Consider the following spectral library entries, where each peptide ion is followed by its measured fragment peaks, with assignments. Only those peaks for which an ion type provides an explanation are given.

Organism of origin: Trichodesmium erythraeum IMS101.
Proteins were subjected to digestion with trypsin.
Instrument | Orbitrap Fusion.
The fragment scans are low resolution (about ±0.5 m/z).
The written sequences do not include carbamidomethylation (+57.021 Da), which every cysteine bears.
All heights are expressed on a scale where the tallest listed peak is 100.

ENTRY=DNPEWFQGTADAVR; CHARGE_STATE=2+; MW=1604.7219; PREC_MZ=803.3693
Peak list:
159.1[12] <immonium W>
175.2[14] <y(1)>
212.1[4] <b(2)-H2O>
230.1[23] <b(2)>
274.2[4] <y(2)>
310.1[6] <b(3)-NH3>
327.1[9] <b(3)>
345.2[38] <y(3)>
428.2[5] <a(4)>
439.2[25] <b(4)-NH3>
440.2[4] <b(4)-NH3 13C>
456.2[17] <b(4)>
457.2[3] <b(4) 13C>
460.3[7] <y(4)>
531.3[10] <y(5)>
625.2[8] <b(5)-NH3>
626.2[3] <b(5)-NH3 13C>
632.3[10] <y(6)>
642.2[6] <b(5)>
671.3[5] <y(7)-H2O>
688.8[10] <y(12) 2+>
689.3[72] <y(7)>
690.4[17] <y(7) 13C>
799.3[12] <y(8)-H2O>
800.4[26] <y(8)-NH3>
801.4[9] <y(8)-NH3 13C>
817.4[65] <y(8)>
818.4[18] <y(8) 13C>
947.5[5] <y(9)-NH3>
964.5[100] <y(9)>
965.4[41] <y(9) 13C>
1133.5[4] <y(10)-NH3>
1150.5[70] <y(10)>
1151.5[40] <y(10) 13C>
1279.5[14] <y(11)>
1280.5[9] <y(11) 13C>
1376.6[7] <y(12)>
1377.6[5] <y(12) 13C>
END
How sure: confident

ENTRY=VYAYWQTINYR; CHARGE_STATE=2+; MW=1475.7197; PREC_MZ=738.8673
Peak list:
136.1[72] <immonium Y>
159.1[17] <immonium W>
175.1[16] <y(1)>
235.2[100] <a(2)>
263.1[96] <b(2)>
321.1[6] <y(2)-NH3>
334.2[51] <b(3)>
338.1[9] <y(2)>
398.2[11] <y(6) 2+>
435.2[10] <y(3)-NH3>
452.2[22] <y(3)>
453.2[8] <y(3) 13C>
469.2[6] <a(4)>
565.3[24] <y(4)>
566.3[8] <y(4) 13C>
648.4[6] <y(5)-H2O>
666.3[58] <y(5)>
667.3[26] <y(5) 13C>
776.4[12] <y(6)-H2O>
777.4[26] <y(6)-NH3>
778.4[14] <y(6)-NH3 13C>
794.4[77] <y(6)>
963.4[10] <y(7)-NH3>
964.5[7] <y(7)-NH3 13C>
980.5[79] <y(7)>
1143.5[45] <y(8)>
1214.5[50] <y(9)>
END
How sure: confident